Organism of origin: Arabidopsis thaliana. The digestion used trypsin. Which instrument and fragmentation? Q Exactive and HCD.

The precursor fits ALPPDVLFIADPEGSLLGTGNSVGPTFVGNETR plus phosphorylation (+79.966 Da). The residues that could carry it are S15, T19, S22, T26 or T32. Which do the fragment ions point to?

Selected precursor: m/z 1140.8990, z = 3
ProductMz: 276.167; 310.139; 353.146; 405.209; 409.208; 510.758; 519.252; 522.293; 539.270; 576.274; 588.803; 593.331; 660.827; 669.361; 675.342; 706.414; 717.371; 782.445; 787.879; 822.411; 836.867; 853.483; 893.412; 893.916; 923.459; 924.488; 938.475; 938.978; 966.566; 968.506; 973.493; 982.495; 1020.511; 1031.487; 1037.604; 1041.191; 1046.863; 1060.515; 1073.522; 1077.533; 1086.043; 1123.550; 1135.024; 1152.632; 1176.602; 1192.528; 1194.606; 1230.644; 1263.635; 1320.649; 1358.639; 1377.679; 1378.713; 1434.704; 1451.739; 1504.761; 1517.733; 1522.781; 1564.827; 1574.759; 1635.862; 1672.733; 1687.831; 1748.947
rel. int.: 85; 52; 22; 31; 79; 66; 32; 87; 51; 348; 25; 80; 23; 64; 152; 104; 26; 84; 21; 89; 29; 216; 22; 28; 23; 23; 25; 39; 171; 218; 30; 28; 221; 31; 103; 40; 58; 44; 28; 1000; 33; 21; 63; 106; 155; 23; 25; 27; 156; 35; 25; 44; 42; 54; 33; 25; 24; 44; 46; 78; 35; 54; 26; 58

Putting the modification on T19 matches y12 at 1263.635, y13 at 1377.679 and y14 at 1434.704; putting it on S22 does not. The signal assigned to b15 at 1522.781, y16 at 1672.733 and b17 at 1748.947 is compatible with T19 and not with S15. A fit to y9 at 1020.511, y10 at 1077.533 and y12 at 1263.635 is obtained with T19 and not with T26. The answer is T19, corresponding to ALPPDVLFIADPEGSLLGT(ph)GNSVGPTFVGNETR.

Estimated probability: 99%
Marked peaks: y2 +TR at 276.167; y3 +E at 405.209; y4 +N at 519.252; y5 +G at 576.274; y6 +V at 675.342; y7 +F at 822.411; y8 +T at 923.459; y9 +P at 1020.511; y9++ at 510.758; y10 +G at 1077.533; y10++ at 539.270; y11 +V at 1176.602; y11++ at 588.803; y12 +S at 1263.635; y13 +N at 1377.679; y14 +G at 1434.704; y16 +GT(ph) at 1672.733; y16++ at 836.867; y17++ +L at 893.412; y22++ at 1135.024; b6 at 593.331; b7 +L at 706.414; b8 +F at 853.483; b9 +I at 966.566; b10 +A at 1037.604; b11 +D at 1152.632; b15 at 1522.781; b16 +L at 1635.862; b17 +L at 1748.947; y10-NH3 at 1060.515; y15-H3PO4 at 1517.733; y16-H3PO4 at 1574.759; y16-H3PO4++ at 787.879; y17-H3PO4 at 1687.831; y22-H3PO4++ at 1086.043; b15-H2O at 1504.761; internal PPD at 310.139; internal PPDV at 409.208; internal PPDVL at 522.293; internal PPDVLF at 669.361; y17++ M+1 at 893.916